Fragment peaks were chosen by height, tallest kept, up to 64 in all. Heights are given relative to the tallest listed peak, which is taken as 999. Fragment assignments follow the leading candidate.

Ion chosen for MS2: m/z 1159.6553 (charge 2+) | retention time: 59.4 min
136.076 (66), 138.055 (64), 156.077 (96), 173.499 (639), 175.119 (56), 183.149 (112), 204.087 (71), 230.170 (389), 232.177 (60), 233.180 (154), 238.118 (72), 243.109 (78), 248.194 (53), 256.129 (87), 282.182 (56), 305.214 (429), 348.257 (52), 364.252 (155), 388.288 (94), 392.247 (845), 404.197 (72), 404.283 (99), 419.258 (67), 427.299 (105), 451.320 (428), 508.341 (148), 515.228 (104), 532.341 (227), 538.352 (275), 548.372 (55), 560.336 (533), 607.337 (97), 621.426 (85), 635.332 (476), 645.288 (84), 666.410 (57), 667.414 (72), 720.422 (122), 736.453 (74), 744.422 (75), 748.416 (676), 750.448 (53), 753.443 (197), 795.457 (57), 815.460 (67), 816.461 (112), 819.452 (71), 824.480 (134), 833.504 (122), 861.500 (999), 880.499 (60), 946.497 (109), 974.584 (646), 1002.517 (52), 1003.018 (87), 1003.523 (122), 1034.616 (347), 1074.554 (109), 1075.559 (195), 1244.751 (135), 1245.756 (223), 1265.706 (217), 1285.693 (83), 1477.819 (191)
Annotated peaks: 451.320 = y1 +K(+304.21), 538.352 = y2 +S, 666.410 = y3 +Q, 753.443 = y4 +S, 824.480 = y5 +A, 1034.616 = y7 +PL, 1244.751 = y9 +PL, 392.247 = b1 +(+304.21)-S, 560.336 = b3 +PA, 744.422 = b5 +PS, 815.460 = b6 +A, 946.497 = b7 +M, 1074.554 = b8 +Q, 364.252 = a1, 532.341 = a3, 238.118 = int APS-18, 256.129 = int APS, 282.182 = int PLA, 515.228 = int PSAMQ, 305.214 = whole tag
Ranking:
  (+304.21)-SPAPSAMQPLPLASQSK(+304.21) (prob. 0.99)
Share of listed intensity explained: 37%
Backbone bonds with an ion: 12 of 16
Protein match: Ras association (RalGDS/AF-6) and pleckstrin homology domains 1 (Raph1, A0A8I6A272)
Protein positions: 739-755
Order taken from the database: P2-A3, P4-S5, P9-L10, P11-L12

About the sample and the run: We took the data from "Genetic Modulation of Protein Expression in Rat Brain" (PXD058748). Species sampled: Rattus norvegicus. Cleavage enzyme: trypsin. MS/MS on Orbitrap Fusion, fragmentation by HCD.